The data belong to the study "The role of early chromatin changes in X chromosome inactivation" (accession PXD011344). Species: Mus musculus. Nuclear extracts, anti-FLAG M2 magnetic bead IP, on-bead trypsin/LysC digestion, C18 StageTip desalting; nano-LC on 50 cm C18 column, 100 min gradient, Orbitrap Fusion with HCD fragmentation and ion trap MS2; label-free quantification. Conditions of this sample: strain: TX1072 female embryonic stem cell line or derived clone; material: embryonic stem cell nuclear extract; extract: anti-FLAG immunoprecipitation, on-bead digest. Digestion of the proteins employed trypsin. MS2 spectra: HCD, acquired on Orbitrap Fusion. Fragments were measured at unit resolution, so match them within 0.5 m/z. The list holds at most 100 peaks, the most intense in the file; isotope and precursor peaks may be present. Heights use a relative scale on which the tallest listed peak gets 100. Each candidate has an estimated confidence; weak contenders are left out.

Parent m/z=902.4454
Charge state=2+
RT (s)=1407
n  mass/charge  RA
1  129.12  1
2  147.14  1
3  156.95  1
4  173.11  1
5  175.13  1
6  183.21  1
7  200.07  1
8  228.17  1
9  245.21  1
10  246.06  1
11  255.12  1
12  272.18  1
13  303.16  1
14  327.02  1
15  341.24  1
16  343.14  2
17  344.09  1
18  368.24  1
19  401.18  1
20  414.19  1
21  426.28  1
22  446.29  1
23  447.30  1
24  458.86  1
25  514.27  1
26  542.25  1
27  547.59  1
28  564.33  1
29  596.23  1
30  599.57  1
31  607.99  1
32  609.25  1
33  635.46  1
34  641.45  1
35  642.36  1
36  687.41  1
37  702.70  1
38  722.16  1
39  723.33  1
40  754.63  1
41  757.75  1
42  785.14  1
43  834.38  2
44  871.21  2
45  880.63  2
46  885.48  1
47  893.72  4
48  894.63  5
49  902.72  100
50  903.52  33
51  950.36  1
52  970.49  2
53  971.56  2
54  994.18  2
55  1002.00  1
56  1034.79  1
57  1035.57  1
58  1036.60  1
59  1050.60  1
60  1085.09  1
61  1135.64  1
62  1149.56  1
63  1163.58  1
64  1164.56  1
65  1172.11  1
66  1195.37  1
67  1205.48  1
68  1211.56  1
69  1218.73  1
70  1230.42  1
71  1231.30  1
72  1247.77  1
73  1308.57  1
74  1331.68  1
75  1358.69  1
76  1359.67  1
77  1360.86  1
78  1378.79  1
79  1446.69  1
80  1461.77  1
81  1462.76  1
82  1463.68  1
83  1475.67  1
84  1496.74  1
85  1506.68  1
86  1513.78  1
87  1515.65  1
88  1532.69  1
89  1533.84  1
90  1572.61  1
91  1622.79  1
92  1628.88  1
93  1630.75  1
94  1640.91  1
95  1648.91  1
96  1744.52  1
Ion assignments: y1 at 175.13, y2 at 272.18, y4 at 446.29, y8 at 834.38, y10 at 1050.60, y11 at 1163.58, y14 at 1461.77, b2 at 228.17, b3 at 343.14, b4 at 414.19, b6 at 641.45, b7 at 754.63, b9 at 970.49, b13 at 1358.69, b15 at 1532.69, y2-NH3 at 255.12, y3-H2O at 341.24, y16-NH3 at 1630.75, b12-H2O at 1211.56, b15-NH3 at 1515.65, a1 at 129.12, a2 at 200.07, precursor-H2O^2+ at 893.72, y4 13C at 447.30, b9 13C at 971.56, b13 13C at 1359.67, b15 13C at 1533.84
Candidate: RADANLLTDTGTESSPR
Estimated probability: 99%
Close rivals: none
Elemental formula: C72H122N24O30; Monoisotopic mass: 1802.8759 Da; Precursor error: +0.2 ppm; Intensity explained: 11%; Bond coverage: 9 of 16; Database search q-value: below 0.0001; From protein: Exosome complex component RRP46 (Exosc5, Q9CRA8); Location: 6-22; Species: Mus musculus; Residues the ladder does not order: R1-A2, N5-L6, T8-D9, T10-E13